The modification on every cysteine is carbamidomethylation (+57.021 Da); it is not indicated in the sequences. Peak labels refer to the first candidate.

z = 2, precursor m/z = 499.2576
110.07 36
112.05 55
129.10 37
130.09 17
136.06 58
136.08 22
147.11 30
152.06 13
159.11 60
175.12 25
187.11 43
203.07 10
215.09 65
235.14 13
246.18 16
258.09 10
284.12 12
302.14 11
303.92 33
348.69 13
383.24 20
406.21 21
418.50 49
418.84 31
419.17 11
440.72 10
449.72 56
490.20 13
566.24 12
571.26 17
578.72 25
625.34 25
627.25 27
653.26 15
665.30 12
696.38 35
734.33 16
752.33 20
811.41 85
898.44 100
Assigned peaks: 110.07 = imm. H, 129.10 = y1-H2O, 130.09 = y1-NH3, 147.11 = y1, 159.11 = a2, 187.11 = b2, 203.07 = int. SD, 246.18 = y2, 284.12 = b3-H2O, 302.14 = b3, 348.69 = y6 2+, 383.24 = y3, 406.21 = y7 2+, 440.72 = y8-H2O 2+, 449.72 = y8 2+, 625.34 = y5, 696.38 = y6, 752.33 = b7, 811.41 = y7, 898.44 = y8
Putative peptide: VSDANQHVK
P(correct): 0.99
PTMs: none
Matched intensity: 56%
Bonds covered: 7 of 8
Protein: Serine/threonine-protein phosphatase 2A 65 kDa regulatory subunit A alpha isoform (Ppp2r1a, Q76MZ3)
Protein positions: 334-342
Organism: Mus musculus
Peptide ends: one end was not made by the enzyme
Order taken from the database: N5-Q6

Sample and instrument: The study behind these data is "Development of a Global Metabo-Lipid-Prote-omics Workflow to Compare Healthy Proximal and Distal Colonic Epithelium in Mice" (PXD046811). The specimen is from Mus musculus. Proximal and distal colonic epithelium of healthy wild-type mice were compared using a combined metabolomics, lipidomics and proteomics workflow. Each colon region was sampled from four mice in three biopsies each. The proteomics data are label-free. Recorded for this sample: genotype: wild type; health: healthy. The digest was prepared with trypsin. Run on Q Exactive HF-X, fragmented with HCD.